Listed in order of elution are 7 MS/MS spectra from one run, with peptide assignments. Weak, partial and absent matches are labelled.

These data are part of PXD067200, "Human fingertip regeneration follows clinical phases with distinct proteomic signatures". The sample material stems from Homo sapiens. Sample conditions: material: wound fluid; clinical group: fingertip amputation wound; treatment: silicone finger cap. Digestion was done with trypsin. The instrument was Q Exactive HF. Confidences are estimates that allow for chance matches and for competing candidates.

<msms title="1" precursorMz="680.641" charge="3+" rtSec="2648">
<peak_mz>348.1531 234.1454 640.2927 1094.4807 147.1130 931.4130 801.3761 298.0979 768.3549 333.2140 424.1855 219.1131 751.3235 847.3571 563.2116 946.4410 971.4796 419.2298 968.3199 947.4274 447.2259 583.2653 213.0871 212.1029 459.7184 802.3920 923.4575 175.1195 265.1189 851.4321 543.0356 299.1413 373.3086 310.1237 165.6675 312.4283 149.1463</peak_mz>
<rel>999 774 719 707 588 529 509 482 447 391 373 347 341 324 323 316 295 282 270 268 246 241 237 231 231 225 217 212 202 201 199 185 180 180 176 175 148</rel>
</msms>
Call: C(cam)HAGHLNGVYYQGGT(fo)YSK (0.80) or C(cam)HAGHLNGVYYQGGTYS(fo)K (0.05)
The peaks do not settle the modification site.
Source protein: Fibrinogen gamma chain (FGG, P02679)
Protein's organism: Homo sapiens
Neutral mass: 2038.901 Da
Interpreted peaks (top candidate): 147.1130 (y1+); 234.1454 (y2+); 298.0979 (b2+); 424.1855 (b8++); 563.2116 (b5+); 583.2653 (y5+); 640.2927 (y6+); 751.3235 (y7-NH3+); 768.3549 (y7+); 847.3571 (b8+); 931.4130 (y8+); 946.4410 (b9+); 1094.4807 (y9+)

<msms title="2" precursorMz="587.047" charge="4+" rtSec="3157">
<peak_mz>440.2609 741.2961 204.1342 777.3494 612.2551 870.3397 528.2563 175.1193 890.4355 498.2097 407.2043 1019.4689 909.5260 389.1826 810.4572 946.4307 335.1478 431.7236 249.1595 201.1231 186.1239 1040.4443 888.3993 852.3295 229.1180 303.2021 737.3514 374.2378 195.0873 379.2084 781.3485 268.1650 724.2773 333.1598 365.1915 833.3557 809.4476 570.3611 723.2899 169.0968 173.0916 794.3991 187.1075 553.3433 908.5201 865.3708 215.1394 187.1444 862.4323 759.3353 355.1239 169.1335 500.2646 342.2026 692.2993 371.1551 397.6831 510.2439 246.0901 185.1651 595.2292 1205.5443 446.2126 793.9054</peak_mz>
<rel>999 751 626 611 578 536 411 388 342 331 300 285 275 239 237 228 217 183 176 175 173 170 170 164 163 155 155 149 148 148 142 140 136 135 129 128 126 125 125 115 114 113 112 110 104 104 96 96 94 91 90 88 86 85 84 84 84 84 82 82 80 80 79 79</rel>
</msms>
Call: HGGLYHEN(deam)M(ox)RRPYFPVAVGK (0.90)
Source protein: Complement factor H (CFH, P08603)
Protein's organism: Homo sapiens
Neutral mass: 2344.159 Da
Interpreted peaks: 186.1239 (y2-H2O+); 187.1075 (y2-NH3+); 195.0873 (b2+); 204.1342 (y2+); 303.2021 (y3+); 333.1598 (b6++); 365.1915 (b4+); 374.2378 (y4+); 397.6831 (b7++); 500.2646 (a5+); 510.2439 (b5-H2O+); 528.2563 (b5+); 570.3611 (y6+); 888.3993 (b14++)

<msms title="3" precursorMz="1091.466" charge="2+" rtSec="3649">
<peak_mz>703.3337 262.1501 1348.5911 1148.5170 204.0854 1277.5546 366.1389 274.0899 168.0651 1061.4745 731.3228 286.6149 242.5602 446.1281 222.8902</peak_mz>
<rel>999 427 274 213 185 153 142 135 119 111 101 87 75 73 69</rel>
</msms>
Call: YTYNYEAESS(fo)SGVPGTADSR (0.20) or YTYNYEAESSS(fo)GVPGTADSR (0.20)
The peaks do not settle the modification site.
Neutral mass: 2180.917 Da
Interpreted peaks (top candidate): 262.1501 (y2+); 703.3337 (y7+); 1061.4745 (y11+); 1148.5170 (y12+); 1277.5546 (y13+); 1348.5911 (y14+)

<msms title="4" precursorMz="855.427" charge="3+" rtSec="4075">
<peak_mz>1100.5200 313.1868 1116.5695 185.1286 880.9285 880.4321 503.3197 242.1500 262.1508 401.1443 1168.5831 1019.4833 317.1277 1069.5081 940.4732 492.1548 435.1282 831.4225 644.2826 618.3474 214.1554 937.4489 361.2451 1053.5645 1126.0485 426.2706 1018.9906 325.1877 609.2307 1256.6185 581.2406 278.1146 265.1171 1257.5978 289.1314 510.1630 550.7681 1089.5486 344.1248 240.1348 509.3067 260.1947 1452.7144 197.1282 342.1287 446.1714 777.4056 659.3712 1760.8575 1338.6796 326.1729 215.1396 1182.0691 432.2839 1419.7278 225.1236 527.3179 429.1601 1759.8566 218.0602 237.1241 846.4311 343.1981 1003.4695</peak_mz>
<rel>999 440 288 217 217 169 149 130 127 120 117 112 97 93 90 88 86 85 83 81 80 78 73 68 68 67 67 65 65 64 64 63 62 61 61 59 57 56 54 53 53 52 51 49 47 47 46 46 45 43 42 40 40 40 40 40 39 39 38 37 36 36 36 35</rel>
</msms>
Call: AIQLTYNPDES(fo)SKPNM(ox)IDAATLK (0.45) or AIQLTYNPDESS(fo)KPNM(ox)IDAATLK (0.45)
The peaks do not settle the modification site.
Source protein: Fibrinogen gamma chain (FGG, P02679)
Protein's organism: Homo sapiens
Neutral mass: 2563.259 Da
Interpreted peaks (top candidate): 185.1286 (b2+); 260.1947 (y2+); 313.1868 (b3+); 325.1877 (internal-QLT-H2O); 342.1287 (internal-PDE); 343.1981 (internal-QLT); 361.2451 (y3+); 426.2706 (b4+); 432.2839 (y4+); 503.3197 (y5+); 509.3067 (b5-H2O+); 527.3179 (b5+); 618.3474 (y6+); 880.9285 (y16++); 1019.4833 (y18++); 1089.5486 (y10+); 1182.0691 (y21-NH3++); 1419.7278 (y13+); 1760.8575 (y16+)

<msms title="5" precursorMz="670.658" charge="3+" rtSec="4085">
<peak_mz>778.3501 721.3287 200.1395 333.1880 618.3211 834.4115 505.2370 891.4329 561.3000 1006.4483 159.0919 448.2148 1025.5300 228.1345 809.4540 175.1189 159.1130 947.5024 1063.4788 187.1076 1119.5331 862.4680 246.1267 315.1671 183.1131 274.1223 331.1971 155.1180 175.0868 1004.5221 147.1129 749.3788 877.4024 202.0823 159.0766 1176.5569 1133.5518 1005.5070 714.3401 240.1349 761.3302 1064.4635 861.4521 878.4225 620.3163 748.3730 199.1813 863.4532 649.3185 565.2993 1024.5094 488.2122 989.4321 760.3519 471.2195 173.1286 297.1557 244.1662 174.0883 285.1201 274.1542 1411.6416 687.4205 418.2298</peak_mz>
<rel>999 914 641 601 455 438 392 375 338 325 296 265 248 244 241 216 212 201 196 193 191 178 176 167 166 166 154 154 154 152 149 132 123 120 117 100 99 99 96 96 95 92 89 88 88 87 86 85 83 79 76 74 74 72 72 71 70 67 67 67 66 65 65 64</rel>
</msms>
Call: NLNEKDYELLC(cam)LD(cam)GTR (0.75)
Neutral mass: 2008.952 Da
Interpreted peaks: 159.0766 (internal-GT); 175.1189 (y1+); 200.1395 (a2+); 228.1345 (b2+); 246.1267 (internal-LC(cam)-CO); 274.1223 (internal-LC(cam)); 333.1880 (y3+); 471.2195 (b4+); 488.2122 (y4-NH3+); 505.2370 (y4+); 618.3211 (y5+); 714.3401 (b6+); 761.3302 (y6-NH3+); 778.3501 (y6+); 877.4024 (b7+); 891.4329 (y7+); 1004.5221 (y8+); 1006.4483 (b8+); 1119.5331 (b9+); 1133.5518 (y9+); 1411.6416 (y11+)

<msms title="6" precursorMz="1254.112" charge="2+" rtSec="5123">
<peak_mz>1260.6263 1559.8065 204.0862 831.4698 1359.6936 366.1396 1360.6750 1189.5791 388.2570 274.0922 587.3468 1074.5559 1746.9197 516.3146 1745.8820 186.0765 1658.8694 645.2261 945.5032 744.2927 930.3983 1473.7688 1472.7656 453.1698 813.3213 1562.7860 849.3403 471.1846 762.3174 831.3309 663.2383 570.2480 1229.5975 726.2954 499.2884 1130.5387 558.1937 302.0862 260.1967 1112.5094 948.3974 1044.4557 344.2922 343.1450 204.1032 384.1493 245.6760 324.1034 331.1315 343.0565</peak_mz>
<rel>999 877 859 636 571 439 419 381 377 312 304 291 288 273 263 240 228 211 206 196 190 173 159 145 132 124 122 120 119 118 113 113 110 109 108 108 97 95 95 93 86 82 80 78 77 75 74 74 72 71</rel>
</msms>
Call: VS(fo)NGAGTM(ox)SVSLVADENPFAQGALK (0.45) or VSNGAGT(fo)M(ox)SVSLVADENPFAQGALK (0.30)
The peaks do not settle the modification site.
Neutral mass: 2506.209 Da
Interpreted peaks (top candidate): 260.1967 (y2+); 388.2570 (y4+); 499.2884 (y5-NH3+); 516.3146 (y5+); 587.3468 (y6+); 744.2927 (b8-H2O+); 762.3174 (b8+); 831.3309 (b9-H2O+); 831.4698 (y8+); 849.3403 (b9+); 930.3983 (b10-H2O+); 945.5032 (y9+); 948.3974 (b10+); 1074.5559 (y10+); 1189.5791 (y11+); 1229.5975 (b13-H2O+); 1260.6263 (y12+); 1359.6936 (y13+); 1472.7656 (y14+); 1473.7688 (y14+ isotope); 1559.8065 (y15+); 1658.8694 (y16+); 1745.8820 (y17+)

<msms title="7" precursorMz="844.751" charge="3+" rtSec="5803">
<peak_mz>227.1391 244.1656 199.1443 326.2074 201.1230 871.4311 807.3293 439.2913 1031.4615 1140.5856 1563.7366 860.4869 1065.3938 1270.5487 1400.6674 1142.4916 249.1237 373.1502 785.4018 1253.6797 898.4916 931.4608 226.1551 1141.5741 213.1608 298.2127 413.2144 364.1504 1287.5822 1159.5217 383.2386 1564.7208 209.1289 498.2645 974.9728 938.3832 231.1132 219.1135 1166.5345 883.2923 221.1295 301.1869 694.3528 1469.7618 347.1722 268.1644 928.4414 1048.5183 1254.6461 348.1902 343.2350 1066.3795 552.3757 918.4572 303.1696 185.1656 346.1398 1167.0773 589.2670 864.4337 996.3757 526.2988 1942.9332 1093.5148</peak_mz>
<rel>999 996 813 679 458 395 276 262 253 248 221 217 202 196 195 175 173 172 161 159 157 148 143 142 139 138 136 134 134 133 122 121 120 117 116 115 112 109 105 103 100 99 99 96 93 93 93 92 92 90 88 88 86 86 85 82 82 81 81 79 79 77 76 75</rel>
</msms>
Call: SLFTDLE(cam)AENDVLHC(cam)VAFAVPK (0.15) or SLFTDLEAE(cam)NDVLHC(cam)VAFAVPK (0.15) or SLFTD(cam)LEAENDVLHC(cam)VAFAVPK (0.05)
The peaks do not settle the modification site.
Neutral mass: 2531.231 Da
Interpreted peaks (top candidate): 201.1230 (b2+); 226.1551 (y2-H2O+); 227.1391 (y2-NH3+); 244.1656 (y2+); 268.1644 (internal-AVP); 326.2074 (y3-NH3+); 343.2350 (y3+); 346.1398 (internal-FTD-H2O); 348.1902 (b3+); 364.1504 (internal-FTD); 928.4414 (y16++); 1159.5217 (b10-H2O+); 1469.7618 (y13+)